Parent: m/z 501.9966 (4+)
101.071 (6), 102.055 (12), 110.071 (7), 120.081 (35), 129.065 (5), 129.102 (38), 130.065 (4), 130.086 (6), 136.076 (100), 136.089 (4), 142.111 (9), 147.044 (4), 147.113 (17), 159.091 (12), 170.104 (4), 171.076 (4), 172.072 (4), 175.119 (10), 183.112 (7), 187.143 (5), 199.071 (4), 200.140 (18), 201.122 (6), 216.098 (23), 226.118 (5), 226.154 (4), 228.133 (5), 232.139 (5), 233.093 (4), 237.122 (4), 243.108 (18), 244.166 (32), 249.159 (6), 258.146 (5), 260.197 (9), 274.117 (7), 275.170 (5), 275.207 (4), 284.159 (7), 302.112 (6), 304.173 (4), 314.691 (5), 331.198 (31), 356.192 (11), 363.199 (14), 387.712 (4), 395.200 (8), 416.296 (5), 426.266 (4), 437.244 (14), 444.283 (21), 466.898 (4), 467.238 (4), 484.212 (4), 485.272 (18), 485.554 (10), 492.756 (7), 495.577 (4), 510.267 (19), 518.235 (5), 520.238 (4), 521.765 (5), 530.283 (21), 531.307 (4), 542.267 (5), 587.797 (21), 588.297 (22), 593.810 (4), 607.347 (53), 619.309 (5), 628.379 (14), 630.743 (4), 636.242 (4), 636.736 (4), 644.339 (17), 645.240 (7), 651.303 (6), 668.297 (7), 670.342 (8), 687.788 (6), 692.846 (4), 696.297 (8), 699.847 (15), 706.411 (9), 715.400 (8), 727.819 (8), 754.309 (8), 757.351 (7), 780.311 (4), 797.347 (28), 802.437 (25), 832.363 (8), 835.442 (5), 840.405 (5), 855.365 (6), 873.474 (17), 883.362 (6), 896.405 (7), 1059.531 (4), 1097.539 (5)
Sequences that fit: {"NLYTDPDFAKSYEADKK": 0.90}
Formula: C90H133N21O31
Share of listed intensity explained: 26%
Backbone bonds with an ion: 7 of 16
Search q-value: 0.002
Protein match: cytochrome-c oxidase (Celly_2050, F0RE97)
Organism: Cellulophaga lytica
Observed mass: 2003.957 Da
Peak assignments: 147.113 (y1), 275.207 (y2), 840.405 (y7), 593.810 (y10^2), 699.847 (y12^2), 466.898 (y12^3), 757.351 (y13^2), 228.133 (b2), 129.102 (y1-H2O), 130.086 (y1-NH3), 200.140 (a2), 363.199 (a3), 102.055 (E immonium), 120.081 (F immonium), 136.076 (Y immonium)

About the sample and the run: Organisms in this study: Cellulophaga lytica and Pseudosulfitobacter pseudonitzschiae. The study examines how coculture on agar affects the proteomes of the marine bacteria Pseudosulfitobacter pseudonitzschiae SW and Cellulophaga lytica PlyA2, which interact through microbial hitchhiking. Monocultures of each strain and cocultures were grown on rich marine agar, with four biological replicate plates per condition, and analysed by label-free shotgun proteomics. Recorded for this sample: material: cells from agar colonies; medium: RMAR agar (1.2% agar). Digestion: trypsin. Instrument: Orbitrap Exploris 480 (fragmentation by HCD).